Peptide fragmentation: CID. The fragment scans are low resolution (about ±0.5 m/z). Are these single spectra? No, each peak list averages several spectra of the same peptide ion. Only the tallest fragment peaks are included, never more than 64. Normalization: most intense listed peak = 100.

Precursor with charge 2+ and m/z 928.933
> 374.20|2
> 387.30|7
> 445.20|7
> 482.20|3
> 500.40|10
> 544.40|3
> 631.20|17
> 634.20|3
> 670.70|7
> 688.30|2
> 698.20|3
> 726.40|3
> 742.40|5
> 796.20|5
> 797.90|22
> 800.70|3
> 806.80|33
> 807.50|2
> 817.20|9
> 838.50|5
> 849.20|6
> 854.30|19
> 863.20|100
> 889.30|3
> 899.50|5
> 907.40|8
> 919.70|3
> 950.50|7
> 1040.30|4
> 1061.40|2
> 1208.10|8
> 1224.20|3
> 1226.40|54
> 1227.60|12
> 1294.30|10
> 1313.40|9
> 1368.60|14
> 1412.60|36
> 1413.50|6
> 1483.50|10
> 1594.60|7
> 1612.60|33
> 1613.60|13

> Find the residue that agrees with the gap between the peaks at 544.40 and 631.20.
Gap of 86.80 observed, consistent with residue mass 87.03 for serine (S).

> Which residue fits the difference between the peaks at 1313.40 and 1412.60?
The gap amounts to 99.20; the matching residue is valine (V) at residue mass 99.07.

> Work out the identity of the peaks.
445.20: y4, 544.40: y5, 631.20: y6, 817.20: y7, 1061.40: y9, 1368.60: y12, 796.20: b7, 1040.30: b9, 1226.40: b10, 1313.40: b11, 1412.60: b12, 1612.60: b14, 907.40: b8-H2O, 1594.60: b14-H2O, 1483.50: b13 or y13, 1227.60: b10 M+1, 1413.50: b12 M+1, 1613.60: b14 M+1

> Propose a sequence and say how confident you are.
{"YLPDGSYEDWSVAELI": "99%"}

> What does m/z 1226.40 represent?
Assignment for m/z 1226.40: b10, i.e. the first 10 residues (YLPDGSYEDW), charge 1+.

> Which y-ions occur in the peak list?
y4, y5, y6, y7, y9 and y12.